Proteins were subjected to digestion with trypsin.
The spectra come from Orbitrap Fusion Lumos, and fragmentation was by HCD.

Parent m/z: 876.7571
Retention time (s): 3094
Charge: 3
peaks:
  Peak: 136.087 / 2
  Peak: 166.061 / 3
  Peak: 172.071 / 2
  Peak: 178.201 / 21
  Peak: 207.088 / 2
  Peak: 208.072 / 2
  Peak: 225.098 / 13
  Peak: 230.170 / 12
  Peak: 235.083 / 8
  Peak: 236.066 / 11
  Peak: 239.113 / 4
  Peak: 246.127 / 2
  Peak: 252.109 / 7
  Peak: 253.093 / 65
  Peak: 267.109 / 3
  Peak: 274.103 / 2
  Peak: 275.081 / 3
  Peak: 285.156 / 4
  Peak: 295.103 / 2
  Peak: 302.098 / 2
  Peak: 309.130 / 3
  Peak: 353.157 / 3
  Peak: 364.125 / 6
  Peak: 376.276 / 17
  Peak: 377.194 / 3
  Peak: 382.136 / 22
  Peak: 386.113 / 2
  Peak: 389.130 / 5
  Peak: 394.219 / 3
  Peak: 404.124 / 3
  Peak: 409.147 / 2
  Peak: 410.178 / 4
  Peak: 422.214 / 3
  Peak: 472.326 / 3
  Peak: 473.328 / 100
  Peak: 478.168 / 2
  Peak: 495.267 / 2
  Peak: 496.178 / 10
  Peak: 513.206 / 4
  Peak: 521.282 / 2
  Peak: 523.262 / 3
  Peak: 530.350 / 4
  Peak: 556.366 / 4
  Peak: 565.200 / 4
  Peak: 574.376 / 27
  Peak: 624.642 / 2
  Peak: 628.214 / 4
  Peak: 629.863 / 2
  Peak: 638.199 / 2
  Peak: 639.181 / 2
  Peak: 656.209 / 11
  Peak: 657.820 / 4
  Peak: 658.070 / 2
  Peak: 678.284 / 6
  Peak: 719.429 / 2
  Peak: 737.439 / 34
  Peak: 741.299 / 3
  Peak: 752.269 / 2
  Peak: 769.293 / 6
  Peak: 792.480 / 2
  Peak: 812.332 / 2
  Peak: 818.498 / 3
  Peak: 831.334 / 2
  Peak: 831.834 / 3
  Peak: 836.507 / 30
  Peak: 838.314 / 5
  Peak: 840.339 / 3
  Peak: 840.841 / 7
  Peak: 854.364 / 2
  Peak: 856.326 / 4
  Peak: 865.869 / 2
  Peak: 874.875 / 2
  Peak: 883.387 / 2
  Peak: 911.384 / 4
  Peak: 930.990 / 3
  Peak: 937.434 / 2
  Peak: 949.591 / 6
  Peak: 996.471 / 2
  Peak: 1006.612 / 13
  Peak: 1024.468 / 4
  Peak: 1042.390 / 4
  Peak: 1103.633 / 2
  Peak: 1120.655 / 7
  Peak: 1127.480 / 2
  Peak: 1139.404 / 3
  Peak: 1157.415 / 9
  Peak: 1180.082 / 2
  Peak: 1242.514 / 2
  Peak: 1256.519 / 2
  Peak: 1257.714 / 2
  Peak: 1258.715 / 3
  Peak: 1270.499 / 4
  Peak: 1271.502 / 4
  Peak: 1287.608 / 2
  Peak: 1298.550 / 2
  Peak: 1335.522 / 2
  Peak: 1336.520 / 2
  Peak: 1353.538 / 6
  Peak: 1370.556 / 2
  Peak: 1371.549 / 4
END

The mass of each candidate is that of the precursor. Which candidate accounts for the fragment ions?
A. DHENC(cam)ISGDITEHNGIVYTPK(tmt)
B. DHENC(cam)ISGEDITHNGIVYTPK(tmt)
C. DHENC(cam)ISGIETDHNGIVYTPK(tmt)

Selected: B, DHENC(cam)ISGEDITHNGIVYTPK(tmt). Looking at matched b and y ions, we get 18 for A, 20 for B and 18 for C.

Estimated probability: 99%
Peak annotations:
* 172.071 = int(NG)
* 225.098 = a2
* 230.170 = whole tag
* 235.083 = b2-18
* 239.113 = int(TH)
* 252.109 = int(HN)
* 253.093 = b2
* 267.109 = int(HE)
* 274.103 = int(SGE)
* 275.081 = int(NC(cam))
* 285.156 = int(NGI)
* 302.098 = int(GED)
* 309.130 = int(HNG)
* 353.157 = int(THN)
* 364.125 = b3-18
* 376.276 = y1
* 382.136 = b3
* 386.113 = int(ENC(cam)-18)
* 389.130 = int(SGED)
* 404.124 = int(ENC(cam))
* 410.178 = int(THNG)
* 422.214 = int(HNGI)
* 473.328 = y2
* 478.168 = b4-18
* 496.178 = b4
* 556.366 = y3-18
* 574.376 = y3
* 628.214 = a5
* 638.199 = b5-18
* 639.181 = b5-17
* 656.209 = b5
* 719.429 = y4-18
* 737.439 = y4
* 741.299 = a6
* 752.269 = b6-17
* 769.293 = b6
* 818.498 = y5-18
* 831.334 = b15-18^2+
* 831.834 = b15-17^2+
* 836.507 = y5
* 838.314 = b7-18
* 840.339 = b15^2+
* 856.326 = b7
* 949.591 = y6
* 1006.612 = y7
* 1042.390 = b9
* 1103.633 = y8-17
* 1120.655 = y8
* 1139.404 = b10-18
* 1157.415 = b10
* 1180.082 = y19-17^2+
* 1257.714 = y9
* 1270.499 = b11
* 1271.502 = b11 M+1
* 1353.538 = b12-18
* 1371.549 = b12